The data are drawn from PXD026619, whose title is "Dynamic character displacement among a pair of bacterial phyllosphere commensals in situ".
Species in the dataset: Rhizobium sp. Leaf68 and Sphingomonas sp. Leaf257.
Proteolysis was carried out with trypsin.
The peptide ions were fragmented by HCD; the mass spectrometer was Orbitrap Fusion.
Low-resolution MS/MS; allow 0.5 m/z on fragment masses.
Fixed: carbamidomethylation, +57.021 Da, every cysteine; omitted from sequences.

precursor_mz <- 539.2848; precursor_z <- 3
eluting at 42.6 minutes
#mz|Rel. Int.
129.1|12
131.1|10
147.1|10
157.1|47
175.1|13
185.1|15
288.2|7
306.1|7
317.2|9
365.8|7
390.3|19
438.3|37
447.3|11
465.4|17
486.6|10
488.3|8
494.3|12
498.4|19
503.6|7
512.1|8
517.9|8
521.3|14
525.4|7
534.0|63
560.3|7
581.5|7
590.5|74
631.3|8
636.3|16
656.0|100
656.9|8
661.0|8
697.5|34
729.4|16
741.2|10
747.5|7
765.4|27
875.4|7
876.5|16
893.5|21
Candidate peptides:
1. ASM[Oxidation]MLATDRVHVLR [almost certain, 98%]
Formula: C67H118N22O20S2
Calculated mass: 1614.8334 Da
Intensity explained: 52%
Measured neutral mass: 1614.833 Da
Fragment annotation: a_2 (131.1) | y_1-H2O (157.1) | y_1 (175.1) | b_3 (306.1) | y_6 2+ (390.3) | b_9-H2O 2+ (488.3) | y_8 2+ (498.4) | y_9 2+ (534.0) | y_10-H2O 2+ (581.5) | y_10 2+ (590.5) | y_11 2+ (656.0) | y_12 2+ (729.4)